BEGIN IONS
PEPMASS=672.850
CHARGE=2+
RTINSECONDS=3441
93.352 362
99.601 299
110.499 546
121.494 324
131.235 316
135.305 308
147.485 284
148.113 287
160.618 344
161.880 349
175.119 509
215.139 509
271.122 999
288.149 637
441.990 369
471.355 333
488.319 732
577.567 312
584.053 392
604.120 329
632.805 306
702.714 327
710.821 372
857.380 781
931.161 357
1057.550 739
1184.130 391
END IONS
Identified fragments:
| m/z | ion |
|---|---|
| 175.12 | y1 |
| 271.12 | b2-NH3 |
| 288.15 | b2 |
| 488.32 | y4 |
| 857.38 | b7 |
| 1057.55 | y9 |
Sequence: MRPELDDVTLR, highly likely
Monoisotopic mass: 1343.6867 Da
Bond coverage: 3 of 10
Organism: Sparus aurata

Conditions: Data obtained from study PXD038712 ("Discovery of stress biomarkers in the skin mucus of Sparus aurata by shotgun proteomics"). This sample is of Sparus aurata origin. The sample: material: skin mucus; treatment: hypoxia. Enzyme: trypsin. Spectrometer: Q Exactive.